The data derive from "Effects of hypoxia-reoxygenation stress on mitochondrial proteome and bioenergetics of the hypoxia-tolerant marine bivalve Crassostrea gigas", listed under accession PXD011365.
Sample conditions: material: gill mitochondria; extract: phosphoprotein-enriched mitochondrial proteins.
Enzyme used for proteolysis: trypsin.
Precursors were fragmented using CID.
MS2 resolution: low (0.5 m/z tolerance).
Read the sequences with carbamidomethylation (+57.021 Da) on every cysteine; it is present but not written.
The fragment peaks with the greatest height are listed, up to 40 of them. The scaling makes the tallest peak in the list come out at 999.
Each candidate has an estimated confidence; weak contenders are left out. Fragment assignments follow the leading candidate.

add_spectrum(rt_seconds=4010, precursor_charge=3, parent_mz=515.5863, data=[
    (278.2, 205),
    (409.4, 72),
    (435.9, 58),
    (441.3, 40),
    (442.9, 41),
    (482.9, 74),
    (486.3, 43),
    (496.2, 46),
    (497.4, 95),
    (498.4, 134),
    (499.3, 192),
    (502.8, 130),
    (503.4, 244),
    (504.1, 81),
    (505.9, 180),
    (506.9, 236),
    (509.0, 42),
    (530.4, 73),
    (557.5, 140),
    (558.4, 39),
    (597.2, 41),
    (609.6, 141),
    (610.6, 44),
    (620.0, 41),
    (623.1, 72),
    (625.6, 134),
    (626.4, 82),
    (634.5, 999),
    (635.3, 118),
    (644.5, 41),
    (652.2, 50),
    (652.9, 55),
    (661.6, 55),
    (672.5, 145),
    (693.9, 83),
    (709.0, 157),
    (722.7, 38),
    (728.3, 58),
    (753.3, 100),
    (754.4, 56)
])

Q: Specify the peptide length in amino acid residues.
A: 13 amino acid residues.

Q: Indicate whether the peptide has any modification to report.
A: The answer is no.

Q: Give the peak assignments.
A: 278.2 is y2, 409.4 is y7 2+, 482.9 is b8 2+, 486.3 is b4, 530.4 is y9 2+, 634.5 is b11 2+, 709.0 is y12 2+, 728.3 is b6

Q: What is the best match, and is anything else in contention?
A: KIEDLEVHGMDMK (98%)

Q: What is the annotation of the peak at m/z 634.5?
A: The signal at m/z 634.5 corresponds to b11 2+, namely the first 11 residues (KIEDLEVHGMD), charge 2+.

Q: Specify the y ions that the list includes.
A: y2, y7, y9 and y12.